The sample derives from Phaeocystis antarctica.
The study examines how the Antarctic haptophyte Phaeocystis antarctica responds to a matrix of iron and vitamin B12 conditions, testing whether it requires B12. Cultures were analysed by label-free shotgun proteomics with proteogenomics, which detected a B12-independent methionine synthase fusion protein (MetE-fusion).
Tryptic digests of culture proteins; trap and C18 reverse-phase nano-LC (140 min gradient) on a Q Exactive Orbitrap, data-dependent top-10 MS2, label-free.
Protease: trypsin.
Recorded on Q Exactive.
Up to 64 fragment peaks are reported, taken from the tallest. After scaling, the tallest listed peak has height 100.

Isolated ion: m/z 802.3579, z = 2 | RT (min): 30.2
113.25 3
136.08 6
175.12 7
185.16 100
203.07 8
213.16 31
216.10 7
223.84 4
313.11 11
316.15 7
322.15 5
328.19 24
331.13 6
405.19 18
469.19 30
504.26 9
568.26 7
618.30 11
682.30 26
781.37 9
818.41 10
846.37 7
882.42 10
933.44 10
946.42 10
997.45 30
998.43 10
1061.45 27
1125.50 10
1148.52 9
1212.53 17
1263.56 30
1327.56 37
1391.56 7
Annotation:
175.12,y1
322.15,y2
469.19,y3
568.26,y4
682.30,y5
946.42,y7
1061.45,y8
1391.56,y11
213.16,b2
328.19,b3
405.19,y3-CH4SO
504.26,y4-CH4SO
618.30,y5-CH4SO
781.37,y6-CH4SO
882.42,y7-CH4SO
997.45,y8-CH4SO
1125.50,y9-CH4SO
1212.53,y10-CH4SO
1327.56,y11-CH4SO
185.16,a2
203.07,int(DS)
216.10,int(SQ)
313.11,int(DSQ-H2O)
316.15,int(IDS)
331.13,int(DSQ)
136.08,Imm-Y
Top candidate: VIDSQDTYNVM[Oxidation]M[Oxidation]R [0.99]
Modified residues: oxidation on M11 and oxidation on M12; Chemical formula: C65H106N18O25S2; Cleavages seen: 9 of 12; Protein: Uncharacterized protein (PANT1444_LOCUS5053, A0A7S0E908); Position in protein: 73-85; Taxon: Phaeocystis antarctica; Measured neutral mass: 1602.701 Da